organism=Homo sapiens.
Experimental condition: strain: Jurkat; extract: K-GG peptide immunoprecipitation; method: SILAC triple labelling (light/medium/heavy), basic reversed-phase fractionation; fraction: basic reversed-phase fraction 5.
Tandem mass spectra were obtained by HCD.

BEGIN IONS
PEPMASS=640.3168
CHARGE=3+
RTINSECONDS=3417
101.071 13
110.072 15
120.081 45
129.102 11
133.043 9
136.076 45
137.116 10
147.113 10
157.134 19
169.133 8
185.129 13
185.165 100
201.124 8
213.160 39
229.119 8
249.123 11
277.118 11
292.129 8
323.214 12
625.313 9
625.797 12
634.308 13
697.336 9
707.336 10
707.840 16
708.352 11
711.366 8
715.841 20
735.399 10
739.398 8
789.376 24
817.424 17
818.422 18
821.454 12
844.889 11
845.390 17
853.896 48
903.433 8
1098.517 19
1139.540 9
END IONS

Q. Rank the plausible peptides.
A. {"LVEFYQQNSLKDC(cam)FK": "firm, 99%"}

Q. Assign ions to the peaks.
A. 185.165: a2, 853.896: y13²⁺, 120.081: imm(F), 136.076: imm(Y), 213.160: b2, 789.376: y12²⁺, 715.841: y11²⁺, 845.390: y13-NH3²⁺, 634.308: y10²⁺, 101.071: imm(Q), 625.797: y10-NH3²⁺, 844.889: y13-H2O²⁺, 277.118: internal EF, 129.102: y1-H2O, 249.123: internal EF-CO, 147.113: y1, 133.043: imm(C(cam)), 697.336: y5, 903.433: y14²⁺, 201.124: internal SL, 229.119: internal VE, 292.129: internal YQ

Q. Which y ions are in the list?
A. y1, y5, y10, y11, y12, y13 and y14.

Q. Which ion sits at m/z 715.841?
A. m/z 715.841 is y11²⁺: the last 11 residues (YQQNSLKDCFK), charge 2+.

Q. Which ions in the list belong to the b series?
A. b2.